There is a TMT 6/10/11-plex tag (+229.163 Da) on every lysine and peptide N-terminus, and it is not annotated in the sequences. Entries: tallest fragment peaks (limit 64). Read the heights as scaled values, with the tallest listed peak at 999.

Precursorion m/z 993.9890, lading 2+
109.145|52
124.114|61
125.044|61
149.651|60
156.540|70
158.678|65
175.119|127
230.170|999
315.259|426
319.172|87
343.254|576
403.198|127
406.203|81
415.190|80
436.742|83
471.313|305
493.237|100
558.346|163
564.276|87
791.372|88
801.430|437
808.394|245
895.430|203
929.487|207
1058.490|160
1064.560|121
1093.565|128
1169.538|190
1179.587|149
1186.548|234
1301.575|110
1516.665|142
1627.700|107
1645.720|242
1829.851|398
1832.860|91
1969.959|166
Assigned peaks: 175.12 -> y1 | 319.17 -> y3 | 406.20 -> y4 | 493.24 -> y5 | 564.28 -> y6 | 808.39 -> y8 | 895.43 -> y9 | 1058.49 -> y10 | 1186.55 -> y11 | 1301.58 -> y12 | 1516.67 -> y14 | 343.25 -> b1 | 471.31 -> b2 | 558.35 -> b3 | 801.43 -> b5 | 929.49 -> b6 | 1179.59 -> b8 | 791.37 -> y8-NH3 | 1627.70 -> y15-NH3 | 315.26 -> a1 | 403.20 -> int(SPFA) | 230.17 -> tag ion
Possible identities: {"IQSQDQYSPFASSSGR": 0.99}
Chemical formula: C82[13C]4H132N23[15N]O30; Explained intensity: 73%; Backbone bonds with an ion: 13 of 15; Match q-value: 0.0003; From protein: Methylcrotonoyl-CoA carboxylase subunit alpha, mitochondrial (MCCC1, A0A8C0TIF6); Protein positions: 528-543; Precursor neutral mass: 1985.963 Da; Residues the ladder does not order: P9-F10, S14-G15

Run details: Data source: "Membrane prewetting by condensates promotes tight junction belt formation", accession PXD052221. This sample is of Canis lupus familiaris origin. Sample conditions: strain: MDCK-II. The protein sample was treated with trypsin for digestion. MS instrument: Orbitrap Fusion Lumos.